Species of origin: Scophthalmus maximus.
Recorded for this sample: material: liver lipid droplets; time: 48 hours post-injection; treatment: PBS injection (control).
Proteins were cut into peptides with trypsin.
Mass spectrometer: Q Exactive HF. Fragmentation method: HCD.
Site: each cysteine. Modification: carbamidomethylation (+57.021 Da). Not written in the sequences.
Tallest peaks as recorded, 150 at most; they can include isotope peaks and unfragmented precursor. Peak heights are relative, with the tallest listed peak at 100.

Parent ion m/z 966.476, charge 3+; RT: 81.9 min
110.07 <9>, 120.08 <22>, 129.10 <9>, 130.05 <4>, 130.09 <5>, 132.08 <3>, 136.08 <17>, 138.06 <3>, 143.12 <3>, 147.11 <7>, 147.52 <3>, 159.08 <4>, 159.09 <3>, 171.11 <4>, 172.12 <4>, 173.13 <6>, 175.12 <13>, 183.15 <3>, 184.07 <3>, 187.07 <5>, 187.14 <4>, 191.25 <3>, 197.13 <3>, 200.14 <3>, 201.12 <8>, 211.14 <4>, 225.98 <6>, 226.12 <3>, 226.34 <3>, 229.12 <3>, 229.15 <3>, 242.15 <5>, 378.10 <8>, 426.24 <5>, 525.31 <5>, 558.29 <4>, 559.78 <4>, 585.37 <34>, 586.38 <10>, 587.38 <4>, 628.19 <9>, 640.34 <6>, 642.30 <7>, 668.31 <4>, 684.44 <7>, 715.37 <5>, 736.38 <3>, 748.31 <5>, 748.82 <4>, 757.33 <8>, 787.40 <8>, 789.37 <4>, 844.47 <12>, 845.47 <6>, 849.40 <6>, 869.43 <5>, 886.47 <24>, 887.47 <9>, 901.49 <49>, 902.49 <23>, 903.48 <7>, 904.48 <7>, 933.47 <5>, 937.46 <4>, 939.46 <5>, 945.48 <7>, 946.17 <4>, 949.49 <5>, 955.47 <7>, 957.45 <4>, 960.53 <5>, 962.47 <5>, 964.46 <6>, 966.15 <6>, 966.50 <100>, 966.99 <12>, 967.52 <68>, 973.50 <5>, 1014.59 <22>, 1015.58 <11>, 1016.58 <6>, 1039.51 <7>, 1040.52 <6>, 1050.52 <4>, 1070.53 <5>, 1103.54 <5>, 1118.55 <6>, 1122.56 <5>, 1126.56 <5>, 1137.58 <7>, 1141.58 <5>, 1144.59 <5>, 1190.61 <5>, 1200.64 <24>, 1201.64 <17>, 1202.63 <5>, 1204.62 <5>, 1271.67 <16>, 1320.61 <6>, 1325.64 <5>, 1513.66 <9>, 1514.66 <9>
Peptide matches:
* SPIQVDFVSYM(ox)DDLAGEIGCVPSLLR: 98%
Mods: oxidation on M11
Formula: C127H201N31O42S2
Theoretical neutral mass: 2896.3987 Da
Matched intensity: 45%
Specificity: one end was not made by the enzyme
Ion assignments:
- 175.12: y1
- 585.37: y5
- 684.44: y6
- 844.47: y7
- 901.49: y8
- 1014.59: y9
- 1200.64: y11
- 1271.67: y12
- 937.46: y25+++
- 426.24: b4
- 525.31: b5
- 640.34: b6
- 787.40: b7
- 886.47: b8
- 973.50: b9
- 1513.66: b13
- 869.43: b8-NH3
- 1118.55: b10-H2O
- 143.12: internal IG-CO
- 159.08: internal GE-CO
- 171.11: internal IG
- 173.13: internal SL-CO
- 183.15: internal PI-CO
- 187.07: internal GE
- 197.13: internal VP
- 201.12: internal SL
- 211.14: internal PI
- 242.15: internal IQ
- 378.10: internal M(ox)DD
- 120.08: imm(F)
- 136.08: imm(Y)
- 586.38: y5 isotope
- 887.47: b8 isotope
- 902.49: y8 isotope
- 1201.64: y11 isotope
- 1514.66: b13 isotope